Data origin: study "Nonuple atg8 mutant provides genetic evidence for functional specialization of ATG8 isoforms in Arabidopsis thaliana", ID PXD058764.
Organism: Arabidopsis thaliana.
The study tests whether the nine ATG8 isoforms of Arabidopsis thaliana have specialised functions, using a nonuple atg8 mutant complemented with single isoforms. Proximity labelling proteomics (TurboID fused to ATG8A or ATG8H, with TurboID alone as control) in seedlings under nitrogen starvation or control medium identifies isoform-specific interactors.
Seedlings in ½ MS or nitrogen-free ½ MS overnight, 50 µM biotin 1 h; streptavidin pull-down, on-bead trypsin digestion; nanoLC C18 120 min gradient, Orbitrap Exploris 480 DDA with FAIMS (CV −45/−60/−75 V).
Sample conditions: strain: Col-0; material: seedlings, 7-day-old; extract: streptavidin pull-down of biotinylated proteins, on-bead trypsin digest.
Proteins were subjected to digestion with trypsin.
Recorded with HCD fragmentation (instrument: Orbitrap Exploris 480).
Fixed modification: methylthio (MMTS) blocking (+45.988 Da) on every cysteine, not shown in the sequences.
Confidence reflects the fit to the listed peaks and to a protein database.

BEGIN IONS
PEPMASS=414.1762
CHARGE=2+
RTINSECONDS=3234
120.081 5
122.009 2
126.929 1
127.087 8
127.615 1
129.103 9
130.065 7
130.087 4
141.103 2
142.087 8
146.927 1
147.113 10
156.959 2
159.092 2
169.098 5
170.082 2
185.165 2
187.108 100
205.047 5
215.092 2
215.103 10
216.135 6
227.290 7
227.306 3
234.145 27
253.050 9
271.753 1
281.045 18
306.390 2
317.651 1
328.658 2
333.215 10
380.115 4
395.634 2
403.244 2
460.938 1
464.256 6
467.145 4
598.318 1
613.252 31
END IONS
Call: DVCMVSK (secure, 98%)
Modifications: only the fixed ones
Formula: C32H58N8O11S3
Cleavages seen: 5 of 6
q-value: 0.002
Residues the ladder does not order: D1-V2
Peaks accounted for: y1 (147.113) | y2 (234.145) | y3 (333.215) | y4 (464.256) | y5 (613.252) | b2 (215.103) | y1-H2O (129.103) | y1-NH3 (130.087) | y2-H2O (216.135) | a2 (187.108) | int. CM-CO (253.050) | int. CM (281.045) | int. VCM (380.115) | int. CMVS (467.145)